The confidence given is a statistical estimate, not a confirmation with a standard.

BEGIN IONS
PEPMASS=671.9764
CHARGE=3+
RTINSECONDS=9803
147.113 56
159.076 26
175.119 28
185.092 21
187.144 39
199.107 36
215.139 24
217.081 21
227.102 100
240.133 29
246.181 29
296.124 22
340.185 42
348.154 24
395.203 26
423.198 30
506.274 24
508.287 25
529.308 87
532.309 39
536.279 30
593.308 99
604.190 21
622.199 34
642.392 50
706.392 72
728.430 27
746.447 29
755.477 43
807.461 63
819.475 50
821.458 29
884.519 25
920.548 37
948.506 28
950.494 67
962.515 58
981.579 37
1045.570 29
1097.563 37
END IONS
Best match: M(+15.99)EDTEPYSPELLSAM(+15.99)IR
Certainty: confident
Mods: oxidation on M1 and oxidation on M15
Formula: C85H136N20O32S2
Mass error: +0.1 ppm
Intensity explained: 39%
Bonds covered: 7 of 16
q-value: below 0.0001
Annotation: 175.12 is y1; 340.19 is internal PEL; 348.15 is internal PYS; 506.27 is y4; 529.31 is y5-CH4SO; 593.31 is y5; 604.19 is b5-H2O; 622.20 is b5; 642.39 is y6-CH4SO; 706.39 is y6; 755.48 is y7-CH4SO; 819.48 is y7; 884.52 is y8-CH4SO; 1045.57 is y9

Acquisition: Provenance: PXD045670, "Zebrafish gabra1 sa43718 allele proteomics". Sample: Danio rerio. Sample conditions: material: whole brain homogenate. Proteins were subjected to digestion with trypsin. Which instrument? Q Exactive.